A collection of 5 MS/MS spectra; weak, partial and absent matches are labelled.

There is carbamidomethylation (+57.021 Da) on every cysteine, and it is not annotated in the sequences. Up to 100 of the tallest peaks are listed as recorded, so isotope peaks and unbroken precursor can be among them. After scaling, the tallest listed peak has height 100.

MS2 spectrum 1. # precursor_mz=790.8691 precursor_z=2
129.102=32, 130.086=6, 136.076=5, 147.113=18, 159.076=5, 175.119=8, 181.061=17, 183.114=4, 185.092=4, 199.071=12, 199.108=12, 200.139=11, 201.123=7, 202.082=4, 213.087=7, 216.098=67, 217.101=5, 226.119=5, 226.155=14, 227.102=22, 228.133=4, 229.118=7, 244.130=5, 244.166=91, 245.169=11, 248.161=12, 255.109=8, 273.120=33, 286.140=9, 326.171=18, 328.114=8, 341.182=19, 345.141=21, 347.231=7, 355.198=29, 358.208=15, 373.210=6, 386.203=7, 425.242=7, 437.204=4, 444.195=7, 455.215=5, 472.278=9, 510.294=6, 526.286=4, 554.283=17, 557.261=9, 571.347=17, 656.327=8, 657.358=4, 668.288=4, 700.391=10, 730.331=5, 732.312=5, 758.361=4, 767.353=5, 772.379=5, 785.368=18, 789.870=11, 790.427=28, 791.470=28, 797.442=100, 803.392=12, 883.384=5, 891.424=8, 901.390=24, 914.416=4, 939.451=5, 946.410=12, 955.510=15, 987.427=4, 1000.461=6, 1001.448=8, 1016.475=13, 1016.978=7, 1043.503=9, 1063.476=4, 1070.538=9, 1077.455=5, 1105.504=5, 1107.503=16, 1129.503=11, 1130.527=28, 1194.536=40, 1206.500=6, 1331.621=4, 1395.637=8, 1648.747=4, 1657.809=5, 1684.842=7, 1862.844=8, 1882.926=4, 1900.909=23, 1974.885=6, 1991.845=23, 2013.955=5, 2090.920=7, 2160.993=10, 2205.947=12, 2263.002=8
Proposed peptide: ASNISSESM[+15.9949]FYVTK as its M+1 isotope
Confidence: good, 90%
Chemical formula: C68H106N16O25S
Calculated monoisotopic mass: 1578.7236 Da
Intensity explained: 18%
Marked peaks:
mz,ion
1194.536,y10
273.120,b3
129.102,y1-H2O
147.113,y1
1107.503,y9
358.208,a4
248.161,y2
1043.503,y9-CH4SO
891.424,y7
255.109,b3-H2O
347.231,y3
386.203,b4
510.294,y4
130.086,y1-NH3
159.076,b2
136.076,imm. Y
657.358,y5

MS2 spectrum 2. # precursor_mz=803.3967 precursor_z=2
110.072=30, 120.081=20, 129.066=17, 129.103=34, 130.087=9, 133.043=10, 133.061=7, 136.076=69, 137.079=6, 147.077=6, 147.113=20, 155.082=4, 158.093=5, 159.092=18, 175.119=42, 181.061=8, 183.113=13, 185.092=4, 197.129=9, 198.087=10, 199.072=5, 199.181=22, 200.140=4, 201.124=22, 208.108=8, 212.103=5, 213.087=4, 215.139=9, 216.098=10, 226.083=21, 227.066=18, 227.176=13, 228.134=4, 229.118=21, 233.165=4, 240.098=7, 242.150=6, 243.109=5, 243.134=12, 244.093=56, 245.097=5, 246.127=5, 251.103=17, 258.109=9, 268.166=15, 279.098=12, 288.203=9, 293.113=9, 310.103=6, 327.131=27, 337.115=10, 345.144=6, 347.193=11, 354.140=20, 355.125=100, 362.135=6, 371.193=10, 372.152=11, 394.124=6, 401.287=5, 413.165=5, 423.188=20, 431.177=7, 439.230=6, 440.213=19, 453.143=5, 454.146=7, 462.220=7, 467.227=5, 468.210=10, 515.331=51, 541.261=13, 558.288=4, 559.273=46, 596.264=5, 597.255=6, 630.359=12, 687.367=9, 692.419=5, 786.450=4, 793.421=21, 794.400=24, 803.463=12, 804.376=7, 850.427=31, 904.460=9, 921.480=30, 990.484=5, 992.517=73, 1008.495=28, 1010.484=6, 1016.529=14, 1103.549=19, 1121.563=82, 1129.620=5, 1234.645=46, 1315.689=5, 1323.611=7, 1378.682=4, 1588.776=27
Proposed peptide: QN[+0.9840]QIEAQYDNLLR
Confidence: firm, 98%
Chemical formula: C68H108N20O25
Calculated monoisotopic mass: 1604.7794 Da
Intensity explained: 55%
Protein match: Spectrin alpha chain isoform X1 (LOC118262349, A0A9R0DVP7)
Marked peaks:
mz,ion
355.125,b3-NH3
1121.563,y9
992.517,y8
136.076,imm. Y
244.093,b2
515.331,y4
1234.645,y10
175.119,y1
921.480,y7
794.400,p-H2O²⁺
199.181,int. LL-CO
793.421,y6
226.083,b2-H2O
354.140,b3-H2O
1103.549,y9-H2O
227.066,b2-NH3
251.103,int. YD-CO
227.176,int. LL
630.359,y5
243.134,int. IE
279.098,int. YD
372.152,b3
371.193,int. QIE
468.210,b4-NH3
216.098,a2
215.139,int. IE-CO
904.460,y7-NH3
288.203,y2
242.150,int. QI
597.255,b5-NH3
137.079,imm. Y+i
467.227,b4-H2O
158.093,y1-NH3
596.264,b5-H2O
401.287,y3
245.097,b2+i
200.140,int. NL-CO
228.134,int. NL

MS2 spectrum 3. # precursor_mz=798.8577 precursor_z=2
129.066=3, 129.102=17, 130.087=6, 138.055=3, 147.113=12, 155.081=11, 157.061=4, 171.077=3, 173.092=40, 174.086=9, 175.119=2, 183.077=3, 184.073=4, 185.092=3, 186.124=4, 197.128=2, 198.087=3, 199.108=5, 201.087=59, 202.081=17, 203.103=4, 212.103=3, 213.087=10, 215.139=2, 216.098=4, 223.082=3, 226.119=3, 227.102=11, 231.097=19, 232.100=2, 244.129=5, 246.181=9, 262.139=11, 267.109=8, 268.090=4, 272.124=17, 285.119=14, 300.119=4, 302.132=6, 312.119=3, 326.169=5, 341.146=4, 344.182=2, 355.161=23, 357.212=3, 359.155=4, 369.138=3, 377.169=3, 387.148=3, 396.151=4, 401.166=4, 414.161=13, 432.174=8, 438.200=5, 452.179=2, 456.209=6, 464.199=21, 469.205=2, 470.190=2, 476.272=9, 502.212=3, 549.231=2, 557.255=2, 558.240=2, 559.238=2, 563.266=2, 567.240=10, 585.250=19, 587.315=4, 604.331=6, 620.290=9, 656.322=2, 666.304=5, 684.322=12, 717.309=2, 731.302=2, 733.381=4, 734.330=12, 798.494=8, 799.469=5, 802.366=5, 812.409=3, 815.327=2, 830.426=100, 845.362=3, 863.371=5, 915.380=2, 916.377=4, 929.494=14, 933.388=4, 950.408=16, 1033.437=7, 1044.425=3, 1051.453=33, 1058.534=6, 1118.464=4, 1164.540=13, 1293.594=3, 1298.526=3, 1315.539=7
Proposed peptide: NSTEITSENGVSDDK as its M+1 isotope
Confidence: firm, 99%
Chemical formula: C62H102N18O31
Calculated monoisotopic mass: 1594.6958 Da
Intensity explained: 32%
Protein match: protein acetyllysine N-acetyltransferase (LOC118274203, A0A9R0DC21)
Marked peaks:
mz,ion
1051.453,y10
464.199,y4
202.081,b2
129.102,y1-H2O
950.408,y9
285.119,b3-H2O
414.161,b4-H2O
1164.540,y11
147.113,y1
734.330,y7
262.139,y2
174.086,a2
620.290,y6
432.174,b4
1033.437,b10
302.132,int. VSD
130.087,y1-NH3
244.129,y2-H2O
326.169,int. TEI-H2O
863.371,y8
359.155,y3-H2O
184.073,b2-H2O
933.388,y9-NH3
1293.594,y12
377.169,y3
845.362,b8-NH3
344.182,int. TEI
563.266,y5
717.309,y7-NH3

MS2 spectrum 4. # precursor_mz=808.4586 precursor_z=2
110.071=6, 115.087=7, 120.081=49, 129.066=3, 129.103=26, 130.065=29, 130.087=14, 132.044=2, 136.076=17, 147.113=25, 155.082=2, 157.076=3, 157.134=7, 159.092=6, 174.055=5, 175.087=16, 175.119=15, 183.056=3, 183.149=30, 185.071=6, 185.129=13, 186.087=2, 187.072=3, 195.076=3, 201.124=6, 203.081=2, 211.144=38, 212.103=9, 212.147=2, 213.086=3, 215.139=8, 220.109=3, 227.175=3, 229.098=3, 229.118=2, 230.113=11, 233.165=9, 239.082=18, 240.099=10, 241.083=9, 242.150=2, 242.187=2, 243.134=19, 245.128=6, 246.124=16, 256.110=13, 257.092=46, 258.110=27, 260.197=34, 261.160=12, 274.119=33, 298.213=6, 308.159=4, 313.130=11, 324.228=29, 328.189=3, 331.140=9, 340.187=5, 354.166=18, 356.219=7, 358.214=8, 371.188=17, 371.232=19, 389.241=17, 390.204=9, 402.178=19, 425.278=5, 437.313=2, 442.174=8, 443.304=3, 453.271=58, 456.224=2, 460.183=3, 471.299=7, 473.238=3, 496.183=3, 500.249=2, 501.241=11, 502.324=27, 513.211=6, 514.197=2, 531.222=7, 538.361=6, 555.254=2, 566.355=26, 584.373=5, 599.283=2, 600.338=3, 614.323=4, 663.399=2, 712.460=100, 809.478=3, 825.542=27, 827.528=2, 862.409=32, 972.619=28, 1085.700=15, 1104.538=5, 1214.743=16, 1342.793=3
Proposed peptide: AW[+15.9949]QELFLPIIELK
Confidence: fair, 75%
Marked peaks:
mz,ion
712.460,y6
453.271,int. PIIE
120.081,imm. F
260.197,y2
274.119,b2
324.228,int. LPI
972.619,y8
502.324,y4
825.542,y7
566.355,int. PIIEL
129.103,y1-H2O
147.113,y1
402.178,b3
371.232,y3-H2O
389.241,y3
1214.743,y10
246.124,a2
1085.700,y9
130.087,y1-NH3
256.110,b2-H2O
390.204,int. ELF
442.174,int. W[+15.9949]QE-H2O
358.214,int. FLP
531.222,b4
356.219,int. IIE
471.299,int. LFLP
513.211,b4-H2O
159.092,imm. W
460.183,int. W[+15.9949]QE
1342.793,y11
514.197,b4-NH3
437.313,int. LPII
242.187,y2-H2O

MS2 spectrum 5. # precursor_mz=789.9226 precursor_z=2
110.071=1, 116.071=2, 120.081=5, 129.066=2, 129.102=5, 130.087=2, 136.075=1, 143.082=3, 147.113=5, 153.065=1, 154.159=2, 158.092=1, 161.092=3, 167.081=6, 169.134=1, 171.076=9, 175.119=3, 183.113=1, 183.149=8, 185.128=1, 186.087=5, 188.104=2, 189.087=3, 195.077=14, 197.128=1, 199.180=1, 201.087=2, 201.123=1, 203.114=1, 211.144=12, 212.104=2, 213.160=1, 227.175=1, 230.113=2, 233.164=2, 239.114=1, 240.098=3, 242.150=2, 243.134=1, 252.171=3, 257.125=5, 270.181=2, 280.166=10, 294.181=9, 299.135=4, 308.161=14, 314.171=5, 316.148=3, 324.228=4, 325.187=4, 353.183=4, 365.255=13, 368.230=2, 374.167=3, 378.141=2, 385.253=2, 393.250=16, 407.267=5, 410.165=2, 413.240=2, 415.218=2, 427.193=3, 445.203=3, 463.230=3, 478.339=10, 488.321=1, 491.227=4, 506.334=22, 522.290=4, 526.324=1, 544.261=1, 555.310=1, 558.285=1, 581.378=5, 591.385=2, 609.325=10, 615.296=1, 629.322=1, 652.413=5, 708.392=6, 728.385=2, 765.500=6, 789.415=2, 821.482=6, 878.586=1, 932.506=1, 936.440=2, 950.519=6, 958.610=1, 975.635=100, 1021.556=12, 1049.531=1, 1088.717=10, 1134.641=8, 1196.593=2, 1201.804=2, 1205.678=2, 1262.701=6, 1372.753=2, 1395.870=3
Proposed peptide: STQGALAELVSDIFK
Confidence: firm, 99%
Chemical formula: C70H115N17O24
Calculated monoisotopic mass: 1577.8301 Da
Intensity explained: 29%
Marked peaks:
mz,ion
1021.556,y9
609.325,y5
171.076,b2-H2O
294.181,y2
1134.641,y10
1262.701,y12
950.519,y8
708.392,y6
821.482,y7
120.081,imm. F
257.125,int. QGA
147.113,y1
314.171,int. LAE
407.267,y3
129.102,y1-H2O
299.135,b3-H2O
522.290,y4
374.167,b4
161.092,a2
316.148,int. SDI
189.087,b2
427.193,b5-H2O
445.203,b5
413.240,int. AELV
415.218,int. LVSD
1372.753,y13-H2O
130.087,y1-NH3
242.150,int. GAL
1205.678,y11
629.322,b7
558.285,b6
932.506,y8-H2O

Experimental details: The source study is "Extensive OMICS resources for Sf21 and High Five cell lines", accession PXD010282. The study covers Spodoptera frugiperda and Trichoplusia ni. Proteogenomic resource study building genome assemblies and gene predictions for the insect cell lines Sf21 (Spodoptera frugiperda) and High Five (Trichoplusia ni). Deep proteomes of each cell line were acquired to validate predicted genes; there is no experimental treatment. The digestion used trypsin. Processing: isotope clusters collapsed and converted to charge 1; other peaks left as measured.